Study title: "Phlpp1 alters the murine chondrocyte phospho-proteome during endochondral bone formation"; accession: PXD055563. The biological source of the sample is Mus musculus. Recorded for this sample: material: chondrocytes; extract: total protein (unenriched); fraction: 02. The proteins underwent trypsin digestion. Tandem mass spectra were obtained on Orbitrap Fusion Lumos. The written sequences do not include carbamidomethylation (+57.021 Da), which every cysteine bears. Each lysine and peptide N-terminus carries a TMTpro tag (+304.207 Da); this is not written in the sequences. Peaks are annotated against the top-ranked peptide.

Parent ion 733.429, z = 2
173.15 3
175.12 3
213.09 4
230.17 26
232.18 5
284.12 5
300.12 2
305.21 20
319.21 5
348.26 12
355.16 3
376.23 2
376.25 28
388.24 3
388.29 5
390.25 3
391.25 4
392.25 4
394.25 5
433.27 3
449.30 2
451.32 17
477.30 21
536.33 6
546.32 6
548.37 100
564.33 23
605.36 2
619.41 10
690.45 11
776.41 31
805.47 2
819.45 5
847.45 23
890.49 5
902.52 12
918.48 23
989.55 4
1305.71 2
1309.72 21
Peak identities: 451.32 -> y1, 548.37 -> y2, 619.41 -> y3, 690.45 -> y4, 805.47 -> y5, 902.52 -> y6, 989.55 -> y7, 376.25 -> b1, 477.30 -> b2, 564.33 -> b3, 776.41 -> b5, 847.45 -> b6, 918.48 -> b7, 546.32 -> b3-H2O, 348.26 -> a1, 449.30 -> a2, 536.33 -> a3, 819.45 -> a6, 890.49 -> a7, 213.09 -> internal-PD, 284.12 -> internal-PDA, 300.12 -> internal-SPD, 355.16 -> internal-PDAA, 305.21 -> whole tag
ID: ATSPDAAPK
Confidence: 0.99
Calculated monoisotopic mass: 1464.8433 Da; Share of listed intensity explained: 79%; Bonds covered: 8 of 8; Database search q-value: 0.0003; From protein: E3 ubiquitin/ISG15 ligase TRIM25 (Trim25, Q61510); Position in protein: 422-430; Taxon: Mus musculus; Measured neutral mass: 1464.843 Da; Stretches of unproven order: none